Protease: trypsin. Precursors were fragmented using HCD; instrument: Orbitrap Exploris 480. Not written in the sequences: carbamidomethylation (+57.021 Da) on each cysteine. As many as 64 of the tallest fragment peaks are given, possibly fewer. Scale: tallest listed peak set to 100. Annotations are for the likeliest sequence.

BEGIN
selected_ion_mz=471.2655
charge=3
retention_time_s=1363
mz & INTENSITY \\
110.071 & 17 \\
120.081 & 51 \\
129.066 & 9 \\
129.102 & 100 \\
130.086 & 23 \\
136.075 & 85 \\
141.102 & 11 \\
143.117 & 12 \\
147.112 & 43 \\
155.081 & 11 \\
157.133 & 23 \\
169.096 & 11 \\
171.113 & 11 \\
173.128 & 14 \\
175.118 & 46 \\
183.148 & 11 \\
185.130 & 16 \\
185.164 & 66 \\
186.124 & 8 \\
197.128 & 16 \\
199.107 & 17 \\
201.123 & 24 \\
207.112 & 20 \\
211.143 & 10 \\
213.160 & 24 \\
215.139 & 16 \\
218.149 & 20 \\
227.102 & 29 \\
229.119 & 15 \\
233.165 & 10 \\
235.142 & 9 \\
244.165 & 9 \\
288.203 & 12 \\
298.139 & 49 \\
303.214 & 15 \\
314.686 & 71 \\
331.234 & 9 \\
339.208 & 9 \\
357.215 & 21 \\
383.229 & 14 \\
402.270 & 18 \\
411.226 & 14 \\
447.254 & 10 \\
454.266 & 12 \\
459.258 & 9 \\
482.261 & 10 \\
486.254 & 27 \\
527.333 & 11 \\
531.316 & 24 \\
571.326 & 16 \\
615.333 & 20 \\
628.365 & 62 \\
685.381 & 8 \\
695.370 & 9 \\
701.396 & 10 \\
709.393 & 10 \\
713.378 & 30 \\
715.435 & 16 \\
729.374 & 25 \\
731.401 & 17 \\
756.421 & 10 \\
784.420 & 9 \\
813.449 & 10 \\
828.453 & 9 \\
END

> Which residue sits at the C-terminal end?
K (lysine).

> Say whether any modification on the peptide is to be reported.
No, nothing to report.

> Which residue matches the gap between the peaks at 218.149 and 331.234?
Gap 113.085: leucine or isoleucine (L/I), residue mass 113.084.

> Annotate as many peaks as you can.
y1-18: 129.102
y1-17: 130.086
y1: 147.112
y2-17: 201.123
y2: 218.149
int(APE): 298.139
y6^2+: 314.686
y3: 331.234
b3-18: 339.208
b3: 357.215
y4: 402.270
int(PEAI): 411.226
int(PEAIA): 482.261
b4: 486.254
y5: 531.316
y6: 628.365
a7: 685.381
b7-18: 695.370
b7: 713.378
y8: 756.421
b8: 784.420
y9: 813.449

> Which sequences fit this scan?
1) KIDEIGGAPEAIAK: confident, 99%

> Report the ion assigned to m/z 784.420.
The peak at m/z 784.420 comes from b8, that is, the first 8 residues (KIDEIGGA), charge 1+.